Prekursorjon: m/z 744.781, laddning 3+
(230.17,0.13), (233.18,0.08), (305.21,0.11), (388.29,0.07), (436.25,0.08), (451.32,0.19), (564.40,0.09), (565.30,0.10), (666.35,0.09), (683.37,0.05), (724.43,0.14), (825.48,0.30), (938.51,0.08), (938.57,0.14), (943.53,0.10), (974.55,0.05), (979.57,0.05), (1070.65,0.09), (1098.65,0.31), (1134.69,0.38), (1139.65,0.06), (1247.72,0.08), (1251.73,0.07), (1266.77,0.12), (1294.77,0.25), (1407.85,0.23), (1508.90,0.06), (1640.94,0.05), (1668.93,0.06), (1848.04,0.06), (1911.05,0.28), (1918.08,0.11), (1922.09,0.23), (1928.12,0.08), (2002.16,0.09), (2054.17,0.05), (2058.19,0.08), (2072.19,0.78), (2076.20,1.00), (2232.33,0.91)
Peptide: (tmtpro)-METK(tmtpro)PVITC(cam)LK(tmtpro) 0.99
Modified residues: a TMTpro tag on the N-terminus, a TMTpro tag on K4, carbamidomethylation on C9 and a TMTpro tag on K11
Chemical formula: C81[13C]21H177N17[15N]6O26S2
Bond coverage: 9 of 10
Taxon: Rattus norvegicus
Observed mass: 2231.321 Da
Order not fixed by the main ion series: P5-V6
Assignments: 305.21 intact tag, 436.25 b_1, 451.32 y_1, 564.40 y_2, 565.30 b_2, 666.35 b_3, 724.43 y_3, 825.48 y_4, 938.57 y_5, 1070.65 a_4, 1098.65 b_4, 1134.69 y_7, 1266.77 a_6, 1294.77 b_6, 1407.85 b_7, 1508.90 b_8, 1640.94 a_9, 1668.93 b_9, 2232.33 precursor

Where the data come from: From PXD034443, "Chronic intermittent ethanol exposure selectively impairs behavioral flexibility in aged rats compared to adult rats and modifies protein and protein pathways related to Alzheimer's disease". The sample material stems from Rattus norvegicus. Sample details: material: hippocampus; time: young adult (8 weeks old at start); tmt mix: ethanol gavage and water gavage rats; fraction: 16. The digesting enzyme was trypsin. Mass spectrometer used: Q Exactive HF.